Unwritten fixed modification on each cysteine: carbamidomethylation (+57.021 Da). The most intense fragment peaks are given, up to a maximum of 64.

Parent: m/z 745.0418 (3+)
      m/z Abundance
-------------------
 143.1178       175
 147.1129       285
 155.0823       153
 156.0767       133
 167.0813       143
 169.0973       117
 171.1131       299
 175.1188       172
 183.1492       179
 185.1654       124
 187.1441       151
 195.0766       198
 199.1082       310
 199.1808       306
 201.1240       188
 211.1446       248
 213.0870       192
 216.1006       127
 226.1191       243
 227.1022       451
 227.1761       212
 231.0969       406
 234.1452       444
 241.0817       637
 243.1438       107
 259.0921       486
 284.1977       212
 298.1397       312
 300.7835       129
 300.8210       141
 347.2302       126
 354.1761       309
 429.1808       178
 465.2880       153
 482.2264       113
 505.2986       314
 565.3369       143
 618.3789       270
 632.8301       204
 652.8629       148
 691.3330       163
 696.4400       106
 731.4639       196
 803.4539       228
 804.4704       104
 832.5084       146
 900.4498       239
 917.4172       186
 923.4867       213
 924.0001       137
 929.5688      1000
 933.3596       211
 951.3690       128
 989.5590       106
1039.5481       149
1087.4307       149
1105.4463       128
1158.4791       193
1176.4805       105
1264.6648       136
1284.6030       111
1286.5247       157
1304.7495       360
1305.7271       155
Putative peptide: EEEPEAMLPGAQPTLISAISK plus a sodium ion in place of a proton (+21.982 Da), site not determined, 0.90
Source protein: Fatty acid synthase (Fasn, P12785); Precursor neutral mass: 2232.104 Da
What each peak is: 147.1129 -> y1, 234.1452 -> y2, 347.2302 -> y3, 505.2986 -> y5, 618.3789 -> y6, 731.4639 -> y7, 832.5084 -> y8, 929.5688 -> y9, 465.2880 -> y9 2+, 923.4867 -> y18 2+, 259.0921 -> b2, 951.3690 -> b8, 1105.4463 -> b10, 1176.4805 -> b11, 201.1240 -> y4-NH3 2+, 241.0817 -> b2-H2O, 933.3596 -> b8-H2O, 1087.4307 -> b10-H2O, 1158.4791 -> b11-H2O, 1286.5247 -> b12-H2O, 231.0969 -> a2, 155.0823 -> internal PG, 171.1131 -> internal PT-CO, 183.1492 -> internal LP-CO, 199.1082 -> internal PT, 199.1808 -> internal LI-CO, 211.1446 -> internal LP, 226.1191 -> internal QP, 227.1022 -> internal EP, 227.1761 -> internal LI, 354.1761 -> internal PGAQ

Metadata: Origin (species): Rattus norvegicus. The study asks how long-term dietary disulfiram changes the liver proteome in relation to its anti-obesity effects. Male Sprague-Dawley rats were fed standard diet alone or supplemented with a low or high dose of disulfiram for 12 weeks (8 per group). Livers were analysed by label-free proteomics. The sample: strain: Sprague-Dawley; material: liver; treatment: disulfiram; dose: 100 mg/kg body weight; medium: standard diet; time: 12 weeks. Digest: trypsin. Mass spectrometer Q Exactive, fragmentation HCD.